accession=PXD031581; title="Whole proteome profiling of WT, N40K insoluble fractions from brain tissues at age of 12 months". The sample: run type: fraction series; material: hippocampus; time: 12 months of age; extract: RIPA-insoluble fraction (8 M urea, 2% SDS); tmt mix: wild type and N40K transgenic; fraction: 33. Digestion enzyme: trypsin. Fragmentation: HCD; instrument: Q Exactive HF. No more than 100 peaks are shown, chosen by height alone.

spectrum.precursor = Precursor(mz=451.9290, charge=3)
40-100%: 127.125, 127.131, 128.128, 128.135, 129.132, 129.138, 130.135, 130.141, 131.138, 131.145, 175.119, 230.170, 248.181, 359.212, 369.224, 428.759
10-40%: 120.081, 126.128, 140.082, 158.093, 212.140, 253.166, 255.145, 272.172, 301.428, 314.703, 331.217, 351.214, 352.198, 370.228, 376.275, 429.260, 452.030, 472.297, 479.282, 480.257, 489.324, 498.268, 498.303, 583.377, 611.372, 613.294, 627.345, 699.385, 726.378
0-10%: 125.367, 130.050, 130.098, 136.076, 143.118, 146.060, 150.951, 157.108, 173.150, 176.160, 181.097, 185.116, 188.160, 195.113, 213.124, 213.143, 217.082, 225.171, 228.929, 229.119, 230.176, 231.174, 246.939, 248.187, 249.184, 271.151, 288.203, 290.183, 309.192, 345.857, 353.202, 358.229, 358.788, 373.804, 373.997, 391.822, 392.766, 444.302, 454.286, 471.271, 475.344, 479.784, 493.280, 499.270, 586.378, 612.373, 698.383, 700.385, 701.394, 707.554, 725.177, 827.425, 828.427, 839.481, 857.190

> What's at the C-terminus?
Arginine, symbol R.

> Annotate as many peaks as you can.
369.224 (y3+), 175.119 (y1+), 130.135 (tag reporter), 129.132 (tag reporter), 131.138 (tag reporter), 129.138 (tag reporter), 230.170 (intact tag), 130.141 (tag reporter), 131.145 (tag reporter), 428.759 (b5++), 128.128 (tag reporter), 127.131 (tag reporter), 127.125 (tag reporter), 128.135 (tag reporter), 359.212 (b1+), 126.128 (tag reporter), 255.145 (y2-NH3+), 611.372 (b3-NH3+), 272.172 (y2+), 498.268 (y4+), 352.198 (y3-NH3+), 158.093 (y1-NH3+), 472.297 (b2+), 331.217 (a1+), 429.260 (b5++ isotope), 613.294 (y5+), 480.257 (y4-H2O+), 314.703 (b3++), 726.378 (y6+), 370.228 (y3+ isotope), 498.303 (int(LRLD)), 351.214 (y3-H2O+), 444.302 (a2+), 157.108 (y1-H2O+), 839.481 (b5-NH3+), 493.280 (b6++), 499.270 (y4+ isotope), 231.174 (intact tag isotope), 185.116 (y3++), 195.113 (int(PP)), 612.373 (b3-NH3+ isotope), 454.286 (b2-H2O+), 353.202 (y3-NH3+ isotope), 229.119 (int(LD))

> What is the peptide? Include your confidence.
(tmt)-ELRLDEPPR (0.99)

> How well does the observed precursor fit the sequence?
The computed m/z is 451.9278; the error is therefore +2.7 ppm.

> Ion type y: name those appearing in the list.
y1, y2, y3, y4, y5 and y6.

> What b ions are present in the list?
b1, b2, b3, b5 and b6.

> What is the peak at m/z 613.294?
The ion observed at m/z 613.294 is y5+. It represents the last 5 residues (DEPPR), charge 1+.